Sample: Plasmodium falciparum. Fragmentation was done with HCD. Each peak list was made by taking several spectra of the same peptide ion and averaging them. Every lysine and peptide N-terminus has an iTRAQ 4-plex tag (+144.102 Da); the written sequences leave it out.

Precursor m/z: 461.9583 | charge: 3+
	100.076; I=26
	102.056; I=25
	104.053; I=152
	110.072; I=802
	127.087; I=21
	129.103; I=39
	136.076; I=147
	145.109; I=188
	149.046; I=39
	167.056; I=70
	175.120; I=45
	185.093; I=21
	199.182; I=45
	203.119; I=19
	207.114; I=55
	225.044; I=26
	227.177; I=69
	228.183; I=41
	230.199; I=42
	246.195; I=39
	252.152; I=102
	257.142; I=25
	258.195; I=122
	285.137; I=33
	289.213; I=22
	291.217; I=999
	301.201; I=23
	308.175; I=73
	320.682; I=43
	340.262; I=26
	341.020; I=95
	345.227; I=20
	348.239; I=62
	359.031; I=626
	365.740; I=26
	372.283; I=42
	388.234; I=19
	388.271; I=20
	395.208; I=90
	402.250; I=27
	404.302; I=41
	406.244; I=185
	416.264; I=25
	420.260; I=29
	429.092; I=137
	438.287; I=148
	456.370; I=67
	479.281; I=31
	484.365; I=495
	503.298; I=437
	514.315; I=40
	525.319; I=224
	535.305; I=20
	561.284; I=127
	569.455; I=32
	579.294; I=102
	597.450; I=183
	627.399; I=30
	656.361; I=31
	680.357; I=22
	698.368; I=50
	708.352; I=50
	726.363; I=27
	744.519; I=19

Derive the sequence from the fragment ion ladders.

Precursor m/z = 461.9583, charge = 3+, neutral mass = 1382.853 Da.

The y series goes from the C-terminus, and its starting value is water plus a proton (19.018):
y1 291.217: +272.199 = K(+144.10)
y2 406.244: +115.027 = D
y3 503.298: +97.054 = P
Step from the final y ion to the whole peptide (MH+): 880.56 = an open gap

With a proton (1.007) as the starting point, the b ladder from the N-terminus reads:
b1 258.195: +257.188 = L/I with the terminal +144.10
b3 484.365: +226.170 = perhaps L/I + L/I
b4 597.450: +113.085 = L/I
b5 744.519: +147.069 = F

Between the cleavages of b 744.519 and y 503.298, by the precursor mass: 137.05 = H

Together the steps give L(226.170 Da)LFHPDK, with each open stretch written as its mass. Mass does not tell L from I, so L stands for either.

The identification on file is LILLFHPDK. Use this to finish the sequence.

- IL: calculated 226.168, observed 226.170
Total: 1382.853 Da calculated, 1382.853 Da from the precursor.

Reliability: 0.99
Peak assignments:
* 110.072 = immonium H
* 145.109 = tag ion
* 199.182 = internal IL-CO
* 227.177 = internal IL
* 230.199 = a(1)
* 252.152 = y(3)++
* 257.142 = internal FH-CO
* 258.195 = b(1)
* 285.137 = internal FH
* 291.217 = y(1)
* 320.682 = y(4)++
* 340.262 = internal ILL
* 388.234 = y(2)-H2O
* 406.244 = y(2)
* 456.370 = a(3)
* 484.365 = b(3)
* 503.298 = y(3)
* 569.455 = a(4)
* 597.450 = b(4)
* 744.519 = b(5)